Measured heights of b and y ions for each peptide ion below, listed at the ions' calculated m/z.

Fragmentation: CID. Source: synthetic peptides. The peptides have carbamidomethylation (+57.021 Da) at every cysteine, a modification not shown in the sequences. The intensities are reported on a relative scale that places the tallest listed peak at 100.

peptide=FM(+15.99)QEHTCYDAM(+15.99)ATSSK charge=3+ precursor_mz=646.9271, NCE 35
234.145 2 y2
295.111 8 b2
321.177 7 y3
345.139 4 b5(2+)
356.171 5 y7(2+)
395.663 4 b6(2+)
413.684 5 y8(2+)
422.225 8 y4
423.170 8 b3
475.678 11 b7(2+)
493.262 19 y5
495.216 7 y9(2+)
552.212 6 b4
557.210 12 b8(2+)
575.231 14 y10(2+)
614.724 65 b9(2+)
625.755 100 y11(2+)
640.297 23 y6
689.271 11 b5
694.284 11 y12(2+)
711.334 23 y7
723.760 13 b11(2+)
758.806 7 y13(2+)
759.278 12 b12(2+)
790.319 6 b6
809.802 10 b13(2+)
822.835 29 y14(2+)
826.361 24 y8
853.318 5 b14(2+)
896.834 21 b15(2+)
950.349 8 b7
989.424 15 y9
1113.413 2 b8
1149.455 2 y10
1228.440 2 b9

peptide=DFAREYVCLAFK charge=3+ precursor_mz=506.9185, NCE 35
245.624 1 b4(2+)
263.103 10 b2
294.181 5 y2
310.145 1 b5(2+)
319.670 8 y5(2+)
334.140 1 b3
365.218 6 y3
369.204 5 y6(2+)
391.677 10 b6(2+)
441.211 25 b7(2+)
450.736 3 y7(2+)
478.302 16 y4
490.241 5 b4
521.227 5 b8(2+)
577.769 7 b9(2+)
593.308 7 y9(2+)
613.287 9 b10(2+)
619.283 4 b5
628.826 100 y10(2+)
638.333 37 y5
686.821 3 b11(2+)
702.361 1 y11(2+)
737.401 9 y6
782.347 7 b6
881.415 5 b7

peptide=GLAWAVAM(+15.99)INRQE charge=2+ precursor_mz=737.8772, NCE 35
242.150 5 b3
276.119 14 y2
428.229 15 b4
432.220 46 y3
439.213 5 y7(2+)
488.748 5 y8(2+)
499.266 20 b5
524.266 6 y9(2+)
546.263 56 y4
598.335 52 b6
600.321 61 b11(2+)
617.306 35 y10(2+)
652.824 21 y11(2+)
659.347 33 y5
664.351 100 b12(2+)
669.372 38 b7
709.366 29 y12(2+)
806.383 32 y6
816.407 21 b8
877.420 58 y7
929.491 62 b9
976.488 31 y8
1043.534 52 b10
1047.525 25 y9
1199.635 76 b11
1233.604 4 y10
1327.694 5 b12

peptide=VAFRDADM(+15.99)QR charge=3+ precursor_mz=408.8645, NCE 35
175.119 27 y1
225.610 15 y3(2+)
283.124 33 y4(2+)
295.158 27 b5(2+)
303.178 39 y2
318.642 70 y5(2+)
330.677 85 b6(2+)
376.156 18 y6(2+)
388.190 48 b7(2+)
450.213 67 y3
461.708 45 b8(2+)
474.282 30 b4
525.737 15 b9(2+)
527.740 6 y8(2+)
563.259 6 y9(2+)
565.240 85 y4
589.309 100 b5
636.277 21 y5
660.346 27 b6
775.373 6 b7

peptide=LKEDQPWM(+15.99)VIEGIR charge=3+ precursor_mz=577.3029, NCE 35
175.119 3 y1
242.186 4 b2
243.632 3 b4(2+)
288.203 3 y2
294.179 5 y5(2+)
343.713 3 y6(2+)
345.224 21 y3
356.187 1 b6(2+)
371.229 2 b3
417.231 6 y7(2+)
449.227 8 b7(2+)
474.267 43 y4
486.256 9 b4
510.271 5 y8(2+)
522.745 29 b8(2+)
558.797 100 y9(2+)
572.279 1 b9(2+)
587.351 32 y5
614.314 32 b5
622.826 3 y10(2+)
628.821 24 b10(2+)
680.340 1 y11(2+)
686.420 36 y6
693.342 15 b11(2+)
711.367 2 b6
721.853 4 b12(2+)
744.861 9 y12(2+)
778.395 5 b13(2+)
808.909 5 y13(2+)
833.455 14 y7
897.446 4 b7
1044.482 3 b8
1143.550 4 b9

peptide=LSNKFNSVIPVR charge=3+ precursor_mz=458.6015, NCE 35
175.119 2 y1
186.124 6 y3(2+)
201.123 3 b2
242.666 11 y4(2+)
274.187 2 y2
292.200 3 y5(2+)
295.668 1 b5(2+)
335.716 3 y6(2+)
352.690 4 b6(2+)
371.240 100 y3
392.737 3 y7(2+)
396.206 9 b7(2+)
443.261 4 b4
445.740 73 b8(2+)
484.324 99 y4
502.282 50 b9(2+)
583.393 11 y5
587.341 6 y10(2+)
590.330 2 b5
600.343 1 b11(2+)
630.857 10 y11(2+)
670.425 4 y6
704.373 5 b6
791.405 5 b7
890.473 10 b8

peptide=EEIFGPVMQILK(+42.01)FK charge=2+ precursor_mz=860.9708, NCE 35
259.092 5 b2
294.181 11 y2
372.177 11 b3
464.287 36 y3
475.281 1 y7(2+)
519.245 6 b4
573.341 16 y9(2+)
576.266 7 b5
577.371 26 y4
601.852 15 y10(2+)
675.386 26 y11(2+)
690.455 21 y5
731.928 23 y12(2+)
772.388 7 b7
818.513 38 y6
903.428 8 b8
949.554 48 y7
1031.487 5 b9
1048.622 4 y8
1144.571 10 b10
1145.675 93 y9
1202.697 100 y10
1257.655 19 b11
1349.765 52 y11
1427.760 18 b12
1462.849 3 y12
1574.829 7 b13

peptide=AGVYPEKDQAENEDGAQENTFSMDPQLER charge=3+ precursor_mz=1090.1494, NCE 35
391.198 3 b4
417.246 4 y3
488.250 1 b5
494.740 1 b9(2+)
530.259 1 b10(2+)
545.304 3 y4
612.290 3 y10(2+)
617.293 7 b6
642.357 100 y5
669.311 3 y11(2+)
716.323 12 b13(2+)
745.388 3 b7
757.384 53 y6
773.836 3 b14(2+)
797.862 7 y13(2+)
802.347 7 b15(2+)
833.380 1 y14(2+)
837.866 12 b16(2+)
860.415 14 b8
861.891 8 y15(2+)
888.424 31 y7
901.895 15 b17(2+)
919.405 11 y16(2+)
966.416 24 b18(2+)
975.456 76 y8
983.926 8 y17(2+)
988.473 17 b9
1023.438 15 b19(2+)
1040.948 18 y18(2+)
1059.510 24 b10
1073.962 21 b20(2+)
1105.469 36 y19(2+)
1122.525 51 y9
1140.987 6 y20(2+)
1147.496 22 b21(2+)
1188.553 17 b11
1191.012 22 b22(2+)
1205.017 3 y21(2+)
1223.573 18 y10
1256.532 42 b23(2+)
1302.596 6 b12
1314.046 79 b24(2+)
1326.578 3 y23(2+)
1337.615 28 y11
1362.572 3 b25(2+)
1391.099 3 y24(2+)
1426.601 7 b26(2+)
1431.639 31 b13
1439.625 44 y25(2+)
1466.658 21 y12
1483.143 10 b27(2+)
1521.157 3 y26(2+)
1546.666 19 b14
1547.665 33 b28(2+)
1594.717 8 y13
1603.687 8 b15
1665.754 1 y14
1674.724 10 b16
1722.775 6 y15
1802.783 6 b17
1837.802 3 y16
1931.825 1 b18

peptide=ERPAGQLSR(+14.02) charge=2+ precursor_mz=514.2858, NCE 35
189.135 4 y1
276.167 2 y2
286.151 19 b2
371.714 13 y7(2+)
389.251 3 y3
420.222 3 b8(2+)
449.764 100 y8(2+)
574.331 5 y5
639.321 2 b6
645.368 3 y6
742.421 67 y7
752.405 3 b7
839.437 8 b8

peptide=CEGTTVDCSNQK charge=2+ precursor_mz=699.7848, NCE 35
290.081 14 b2
347.102 8 b3
389.214 4 y3
448.150 12 b4
476.246 9 y4
549.197 5 b5
555.248 2 y10(2+)
619.770 3 y11(2+)
636.277 28 y5
648.266 14 b6
751.304 100 y6
763.293 12 b7
850.372 41 y7
923.323 4 b8
951.420 57 y8
1010.355 3 b9
1052.468 10 y9
1109.489 50 y10
1124.398 2 b10
1252.457 5 b11

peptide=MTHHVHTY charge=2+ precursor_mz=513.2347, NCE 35
182.081 14 y1
233.095 5 b2
283.129 33 y2
370.154 19 b3
372.174 14 b6(2+)
397.191 100 y6(2+)
420.188 29 y3
422.698 81 b7(2+)
447.714 19 y7(2+)
507.213 29 b4
606.282 24 b5
656.315 38 y5
743.341 52 b6
793.374 14 y6